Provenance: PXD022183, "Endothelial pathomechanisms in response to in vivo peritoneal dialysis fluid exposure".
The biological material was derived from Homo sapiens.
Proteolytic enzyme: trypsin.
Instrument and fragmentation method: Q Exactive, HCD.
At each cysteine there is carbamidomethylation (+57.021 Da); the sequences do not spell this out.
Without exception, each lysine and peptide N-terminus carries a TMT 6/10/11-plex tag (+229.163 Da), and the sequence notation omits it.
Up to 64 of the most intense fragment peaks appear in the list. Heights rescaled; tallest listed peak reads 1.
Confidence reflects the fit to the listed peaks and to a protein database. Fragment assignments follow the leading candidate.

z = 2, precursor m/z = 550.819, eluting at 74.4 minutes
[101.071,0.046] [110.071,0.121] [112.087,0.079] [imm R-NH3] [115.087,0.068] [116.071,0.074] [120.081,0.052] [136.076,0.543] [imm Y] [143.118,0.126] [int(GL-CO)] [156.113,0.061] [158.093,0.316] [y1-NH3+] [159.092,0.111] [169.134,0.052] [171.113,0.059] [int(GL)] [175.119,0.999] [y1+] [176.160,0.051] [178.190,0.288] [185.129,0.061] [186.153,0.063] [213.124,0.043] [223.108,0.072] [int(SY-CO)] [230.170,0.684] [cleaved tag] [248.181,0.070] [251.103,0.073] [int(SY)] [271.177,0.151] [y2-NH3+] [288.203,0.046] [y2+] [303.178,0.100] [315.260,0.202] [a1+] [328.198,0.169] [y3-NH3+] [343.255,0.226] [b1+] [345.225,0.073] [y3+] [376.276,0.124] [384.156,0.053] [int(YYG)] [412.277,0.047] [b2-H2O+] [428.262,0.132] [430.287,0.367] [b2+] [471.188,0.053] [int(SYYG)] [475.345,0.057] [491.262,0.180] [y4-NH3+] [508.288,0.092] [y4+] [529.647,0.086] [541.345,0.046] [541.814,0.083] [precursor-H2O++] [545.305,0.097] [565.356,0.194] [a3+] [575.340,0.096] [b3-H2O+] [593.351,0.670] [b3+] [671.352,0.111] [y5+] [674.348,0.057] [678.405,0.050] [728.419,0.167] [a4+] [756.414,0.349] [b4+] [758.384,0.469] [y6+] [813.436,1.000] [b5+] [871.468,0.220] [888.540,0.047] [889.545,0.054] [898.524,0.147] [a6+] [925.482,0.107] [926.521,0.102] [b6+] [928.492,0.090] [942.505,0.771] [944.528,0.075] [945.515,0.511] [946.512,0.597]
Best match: LSYYGLR (confidence 99%)
Chemical formula: C49[13C]4H82N11[15N]O13; Intensity explained: 65%; Bonds covered: 6 of 6; Measured neutral mass: 1099.623 Da; Order not fixed by the main ion series: none